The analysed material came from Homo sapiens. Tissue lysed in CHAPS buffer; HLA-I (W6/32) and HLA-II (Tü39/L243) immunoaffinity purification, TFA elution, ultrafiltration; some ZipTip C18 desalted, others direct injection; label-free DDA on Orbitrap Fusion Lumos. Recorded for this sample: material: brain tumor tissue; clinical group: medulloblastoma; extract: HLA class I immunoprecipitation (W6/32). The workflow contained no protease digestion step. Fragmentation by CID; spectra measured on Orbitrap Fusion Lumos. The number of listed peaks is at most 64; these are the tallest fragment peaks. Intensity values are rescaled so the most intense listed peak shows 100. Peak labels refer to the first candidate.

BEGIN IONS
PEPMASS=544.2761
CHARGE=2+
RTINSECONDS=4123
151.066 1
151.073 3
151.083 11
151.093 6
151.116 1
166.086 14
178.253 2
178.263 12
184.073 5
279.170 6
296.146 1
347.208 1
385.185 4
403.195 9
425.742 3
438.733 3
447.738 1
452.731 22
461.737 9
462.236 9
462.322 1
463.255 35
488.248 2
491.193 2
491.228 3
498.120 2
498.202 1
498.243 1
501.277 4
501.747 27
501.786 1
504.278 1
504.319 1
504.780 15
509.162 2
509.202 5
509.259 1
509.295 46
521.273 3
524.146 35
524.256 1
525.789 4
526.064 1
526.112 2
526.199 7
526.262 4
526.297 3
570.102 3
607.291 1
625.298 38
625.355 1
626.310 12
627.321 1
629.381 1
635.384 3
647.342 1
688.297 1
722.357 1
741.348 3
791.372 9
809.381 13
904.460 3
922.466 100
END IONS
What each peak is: 166.09 (y1 +F), 279.17 (y2 +L), 463.26 (y4 +PS), 741.35 (y6 +DY), 347.21 (b3 +KAF), 462.24 (b4 +D), 625.30 (b5 +Y), 722.36 (b6 +P), 809.38 (b7 +S), 922.47 (b8 +L), 461.74 (b8++), 607.29 (b5-H2O), 791.37 (b7-H2O), 904.46 (b8-H2O), 452.73 (b8-H2O++)
Possible identities: {"KAFDYPSLF": "99%"}
Modifications: none
Molecular formula: C54H74N10O14
Calculated mass: 1086.5386 Da
Error: -0.9 ppm
Share of listed intensity explained: 50%
Cleavages seen: 6 of 8
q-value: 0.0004
Neutral mass: 1086.538 Da